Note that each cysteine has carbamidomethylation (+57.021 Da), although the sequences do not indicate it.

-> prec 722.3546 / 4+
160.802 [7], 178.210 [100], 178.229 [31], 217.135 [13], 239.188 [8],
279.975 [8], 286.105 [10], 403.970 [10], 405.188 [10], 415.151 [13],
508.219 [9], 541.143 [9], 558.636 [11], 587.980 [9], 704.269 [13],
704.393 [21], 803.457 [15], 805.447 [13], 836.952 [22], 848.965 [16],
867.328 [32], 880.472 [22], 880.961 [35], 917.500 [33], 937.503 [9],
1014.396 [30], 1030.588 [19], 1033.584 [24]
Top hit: VHCCFYFISPFGHGLKPLDVAFM(ox)K
Estimated confidence: 0.60
Not ruled out: something unlisted (prob. 0.40)
Ions assigned:
867.328 b6
1014.396 b7
880.472 y16++
836.952 y15++
704.269 b5

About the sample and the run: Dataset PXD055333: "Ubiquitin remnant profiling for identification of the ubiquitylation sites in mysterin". The sample material stems from Homo sapiens. Sample details: strain: HEK293T; material: cells; genotype: mysterin ATPase mutant (K2426A/K2775A) overexpression; extract: K-ε-GG ubiquitin remnant peptide enrichment. Proteolysis: trypsin. Measured on Orbitrap Fusion Lumos (HCD).